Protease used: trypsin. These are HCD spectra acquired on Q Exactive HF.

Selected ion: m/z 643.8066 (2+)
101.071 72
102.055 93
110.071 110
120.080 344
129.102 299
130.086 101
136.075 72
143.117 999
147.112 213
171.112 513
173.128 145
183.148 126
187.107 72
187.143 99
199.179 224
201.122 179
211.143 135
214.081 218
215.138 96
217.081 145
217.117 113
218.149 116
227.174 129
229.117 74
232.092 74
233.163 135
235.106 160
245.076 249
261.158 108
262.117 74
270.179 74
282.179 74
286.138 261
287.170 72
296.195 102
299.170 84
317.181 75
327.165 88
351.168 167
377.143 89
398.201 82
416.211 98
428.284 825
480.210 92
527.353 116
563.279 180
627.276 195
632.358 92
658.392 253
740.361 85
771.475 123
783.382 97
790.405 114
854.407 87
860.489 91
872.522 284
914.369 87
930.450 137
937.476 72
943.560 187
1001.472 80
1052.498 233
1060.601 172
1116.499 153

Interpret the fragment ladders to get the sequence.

Taking the precursor at m/z 643.8066 with its charge of 2+, we get a neutral mass of 1285.599 Da.

y series, C-terminal residue first, counted from water plus a proton (19.018):
y1 147.112: +128.094 = K
y3 351.168: +204.056 = tentatively G + M(+15.99), order unknown
y4 480.210: +129.042 = E
y5 627.276: +147.066 = F
y6 740.361: +113.085 = L/I
y7 854.407: +114.046 = N
y8 1001.472: +147.065 = F
y9 1116.499: +115.027 = D
Subtract the last y ion from the whole peptide (MH+): 170.11 = tentatively A + V, or G + L/I, order unknown

b fragments, read from the N-terminus, starting with one proton (1.007):
b2 171.112: +170.105 = tentatively A + V, or G + L/I, order unknown
b3 286.138: +115.026 = D

These steps get as far as [170.105]DFNLFE[204.056]K, leaving the gaps open. Read L as L or I.

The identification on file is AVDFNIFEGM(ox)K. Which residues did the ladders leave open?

170.105: AV, 170.106 by calculation
204.056: GM(ox), 204.057 by calculation
Whole peptide: calculated 1285.601 Da, measured 1285.599.

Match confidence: very strong
What each peak is: y1 (147.112) | y3 (351.168) | y4 (480.210) | y5 (627.276) | y6 (740.361) | y7 (854.407) | y8 (1001.472) | y9 (1116.499) | b2 (171.112) | b3 (286.138) | y1-H2O (129.102) | y1-NH3 (130.086) | y3-CH4SO (287.170) | y4-CH4SO (416.211) | y5-CH4SO (563.279) | y7-CH4SO (790.405) | y8-CH4SO (937.476) | y9-CH4SO (1052.498) | a2 (143.117) | int(DFN) (377.143) | Imm-E (102.055) | Imm-F (120.080)